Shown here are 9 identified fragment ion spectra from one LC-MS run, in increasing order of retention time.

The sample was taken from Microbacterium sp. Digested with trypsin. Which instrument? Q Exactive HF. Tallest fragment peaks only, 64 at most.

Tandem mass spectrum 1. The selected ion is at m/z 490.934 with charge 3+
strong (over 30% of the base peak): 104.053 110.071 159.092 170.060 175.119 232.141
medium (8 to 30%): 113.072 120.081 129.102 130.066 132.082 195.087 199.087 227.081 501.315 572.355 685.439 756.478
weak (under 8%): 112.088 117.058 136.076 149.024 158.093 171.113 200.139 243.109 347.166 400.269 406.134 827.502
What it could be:
* GGMGGLGNAALATPKR (prob. 90%)
Formula: C61H107N21O19S | Calculated monoisotopic mass: 1469.7773 Da | Explained intensity: 35% | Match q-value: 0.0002 | Residues whose order the peaks leave open: G1-A9, P14-K15
Ion assignments:
175.119  y1 +R
400.269  y3 +PK
501.315  y4 +T
572.355  y5 +A
685.439  y6 +L
756.478  y7 +A
158.093  y1-NH3
243.109  internal-GNA
104.053  immonium M
112.088  immonium R-NH3

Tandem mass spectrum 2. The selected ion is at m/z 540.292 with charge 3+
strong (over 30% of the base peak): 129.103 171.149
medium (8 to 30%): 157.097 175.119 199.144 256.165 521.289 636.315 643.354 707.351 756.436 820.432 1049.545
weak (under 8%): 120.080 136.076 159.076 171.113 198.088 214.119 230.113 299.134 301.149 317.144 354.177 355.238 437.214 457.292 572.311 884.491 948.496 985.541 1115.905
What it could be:
* VVGVGSATQLADAM[Oxidation]KR (prob. 99%)
Formula: C67H119N21O23S | Calculated monoisotopic mass: 1617.8508 Da | Explained intensity: 95% | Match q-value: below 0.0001 | Residues whose order the peaks leave open: G5-A7, A13-K15
Ion assignments:
175.119  y1 +R
521.289  y4 +AM[Oxidation]K
636.315  y5 +D
707.351  y6 +A
354.177  y6++
820.432  y7 +L
948.496  y8 +Q
1049.545  y9 +T
199.144  b2 +VV
256.165  b3 +G
355.238  b4 +V
457.292  y4-CH4SO
572.311  y5-CH4SO
643.354  y6-CH4SO
756.436  y7-CH4SO
884.491  y8-CH4SO
985.541  y9-CH4SO
171.149  a2
129.103  internal-VG-CO
157.097  internal-VG
159.076  internal-SA
214.119  internal-GVG
230.113  internal-TQ
301.149  internal-ATQ
317.144  internal-GSAT

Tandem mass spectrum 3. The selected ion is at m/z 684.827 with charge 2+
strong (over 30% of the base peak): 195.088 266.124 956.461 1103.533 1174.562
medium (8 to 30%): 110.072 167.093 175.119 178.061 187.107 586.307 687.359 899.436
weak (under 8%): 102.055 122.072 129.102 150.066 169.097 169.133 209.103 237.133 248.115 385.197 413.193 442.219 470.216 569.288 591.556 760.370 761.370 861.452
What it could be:
* GHAFGPDTPWQR (prob. 99%)
Formula: C62H85N19O17 | Calculated monoisotopic mass: 1367.6371 Da | Explained intensity: 84% | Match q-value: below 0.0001 | Residues whose order the peaks leave open: G1-H2, P6-D7, P9-Q11
Ion assignments:
175.119  y1 +R
586.307  y4 +PWQ
687.359  y5 +T
899.436  y7 +PD
956.461  y8 +G
1103.533  y9 +F
1174.562  y10 +A
195.088  b2 +GH
266.124  b3 +A
413.193  b4 +F
470.216  b5 +G
569.288  y4-NH3
248.115  b3-H2O
167.093  a2
385.197  a4
442.219  a5
209.103  internal-HA
110.072  immonium H

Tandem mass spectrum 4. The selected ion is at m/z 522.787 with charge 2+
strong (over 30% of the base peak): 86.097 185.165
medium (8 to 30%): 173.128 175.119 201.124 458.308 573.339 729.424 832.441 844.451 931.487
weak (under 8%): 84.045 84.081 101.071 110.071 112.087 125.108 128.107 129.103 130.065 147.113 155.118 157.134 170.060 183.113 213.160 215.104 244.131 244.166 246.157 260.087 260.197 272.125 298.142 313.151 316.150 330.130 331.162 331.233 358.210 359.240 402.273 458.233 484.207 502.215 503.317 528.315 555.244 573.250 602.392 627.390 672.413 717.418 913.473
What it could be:
* LSDGVDVLAR (prob. 99%)
Formula: C44H77N13O16 | Calculated monoisotopic mass: 1043.5611 Da | Explained intensity: 63% | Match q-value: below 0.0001 | Residues whose order the peaks leave open: none
Ion assignments:
175.119  y1 +R
246.157  y2 +A
359.240  y3 +L
458.308  y4 +V
573.339  y5 +D
672.413  y6 +V
729.424  y7 +G
844.451  y8 +D
931.487  y9 +S
201.124  b2 +LS
316.150  b3 +D
913.473  y9-H2O
183.113  b2-H2O
298.142  b3-H2O
173.128  a2
215.104  internal-VD
260.087  internal-SDG
272.125  internal-DGV
86.097  immonium L/I
112.087  immonium R-NH3
Likely co-fragmented peptide: LVDDVTAAIK, 2+, precursor 522.80. Ions: y1 147.113, b2 213.160, y2 260.197, y3 331.233, y4 402.273, y5 503.317, y6 602.392, y7 717.418, y8 832.441

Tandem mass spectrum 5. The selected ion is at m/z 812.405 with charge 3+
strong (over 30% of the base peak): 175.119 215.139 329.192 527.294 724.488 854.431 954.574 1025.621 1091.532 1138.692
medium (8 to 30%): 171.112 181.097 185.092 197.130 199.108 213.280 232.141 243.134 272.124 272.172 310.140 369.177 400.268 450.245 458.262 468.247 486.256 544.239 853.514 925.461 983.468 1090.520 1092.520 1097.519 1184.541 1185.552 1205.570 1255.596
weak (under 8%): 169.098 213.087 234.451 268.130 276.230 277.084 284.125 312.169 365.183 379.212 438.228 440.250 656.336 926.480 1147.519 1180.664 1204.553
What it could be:
* EITGPTSPAALAAASNEPTEPTPGR (prob. 99%)
Formula: C103H167N29O39 | Calculated monoisotopic mass: 2434.1976 Da | Explained intensity: 41% | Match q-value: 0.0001 | Residues whose order the peaks leave open: E1-I2, T3-A9, L11-A13, E17-T19, P21-T22
Ion assignments:
175.119  y1 +R
232.141  y2 +G
329.192  y3 +P
527.294  y5 +PT
656.336  y6 +E
983.468  y9 +EPT
1097.519  y10 +N
1184.541  y11 +S
1255.596  y12 +A
243.134  b2 +EI
854.431  b9
925.461  b10 +A
312.169  y3-NH3
215.139  a2
1185.552  y11 isotope
Likely co-fragmented peptide: AAEM[Oxidation]GGPADDLEAFGR, 2+, precursor 811.86. Ions: b3 272.124, y3 379.212, y4 450.245, y10 1090.520, y12 1204.553

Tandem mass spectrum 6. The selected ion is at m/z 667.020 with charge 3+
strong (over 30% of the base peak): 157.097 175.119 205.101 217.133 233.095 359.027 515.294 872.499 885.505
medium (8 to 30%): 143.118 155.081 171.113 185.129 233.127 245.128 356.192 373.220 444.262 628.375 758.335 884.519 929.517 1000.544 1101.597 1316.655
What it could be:
* VAPFDGQAAAAAGPFLAAPTR (prob. 90%)
Formula: C91H139N25O26 | Calculated monoisotopic mass: 1998.0323 Da | Explained intensity: 58% | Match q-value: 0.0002 | Residues whose order the peaks leave open: V1-A2, P3-A11, P14-F15, P19-T20
Ion assignments:
175.119  y1 +R
373.220  y3 +PT
444.262  y4 +A
515.294  y5 +A
628.375  y6 +L
872.499  y8 +PF
929.517  y9 +G
1000.544  y10 +A
171.113  b2 +VA
356.192  y3-NH3
143.118  a2
155.081  internal-GP
185.129  internal-LA
217.133  internal-PF-CO
245.128  internal-PF

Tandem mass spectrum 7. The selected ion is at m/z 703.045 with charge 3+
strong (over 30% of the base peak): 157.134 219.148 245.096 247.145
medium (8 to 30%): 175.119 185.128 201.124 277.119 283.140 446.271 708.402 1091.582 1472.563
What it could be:
* AIIDLGSGAFAPGQTYVALSR (prob. 90%)
Formula: C95H151N25O29 | Calculated monoisotopic mass: 2106.1110 Da | Explained intensity: 41% | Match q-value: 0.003 | Residues whose order the peaks leave open: A1-I2, I3-A11, P12-T15, Y16-V17, A18-S20
Ion assignments:
175.119  y1 +R
446.271  y4 +ALS
708.402  y6 +YV
1091.582  y10
185.128  b2 +AI
157.134  a2
283.140  internal-PGQ

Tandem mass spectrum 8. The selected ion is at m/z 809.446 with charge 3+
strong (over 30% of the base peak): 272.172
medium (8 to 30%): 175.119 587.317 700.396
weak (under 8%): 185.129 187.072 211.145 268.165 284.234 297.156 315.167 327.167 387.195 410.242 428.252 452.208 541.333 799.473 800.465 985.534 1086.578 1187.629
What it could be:
* AAITALTGALADAVTTGEVISIDPR (prob. 90%)
Formula: C105H180N28O37 | Calculated monoisotopic mass: 2425.3064 Da | Explained intensity: 88% | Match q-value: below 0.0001 | Residues whose order the peaks leave open: A1-A5, T7-V14, G17-E18, S21-I22
Ion assignments:
175.119  y1 +R
272.172  y2 +P
387.195  y3 +D
587.317  y5 +SI
700.396  y6 +I
799.473  y7 +V
985.534  y9 +GE
1086.578  y10 +T
1187.629  y11 +T
428.252  b5
541.333  b6 +L
410.242  b5-H2O
185.129  internal-AI
187.072  internal-AD

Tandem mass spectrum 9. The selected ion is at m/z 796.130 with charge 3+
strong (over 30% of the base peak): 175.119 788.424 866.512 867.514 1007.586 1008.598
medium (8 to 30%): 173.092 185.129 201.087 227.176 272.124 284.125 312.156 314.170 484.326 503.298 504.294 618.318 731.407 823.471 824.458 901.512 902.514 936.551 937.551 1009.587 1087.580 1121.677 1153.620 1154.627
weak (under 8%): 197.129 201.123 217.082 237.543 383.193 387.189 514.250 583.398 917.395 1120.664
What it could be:
* RIDVPELLAILDTAPGEVPVLR (prob. 90%)
Formula: C108H184N28O32 | Calculated monoisotopic mass: 2385.3631 Da | Explained intensity: 61% | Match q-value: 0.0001 | Residues whose order the peaks leave open: R1-L7, D12-T13, P15-E17, P19-L21
Ion assignments:
175.119  y1 +R
484.326  y4 +PVL
583.398  y5 +V
866.512  y8 +PGE
937.551  y9 +A
1153.620  y11 +DT
823.471  b7
936.551  b8 +L
1007.586  b9 +A
504.294  b9++
1120.664  b10 +I
902.514  b17++
284.125  internal-PGE
312.156  internal-DVP
383.193  internal-PGEV
867.514  y8 isotope
1008.598  b9 isotope
1154.627  y11 isotope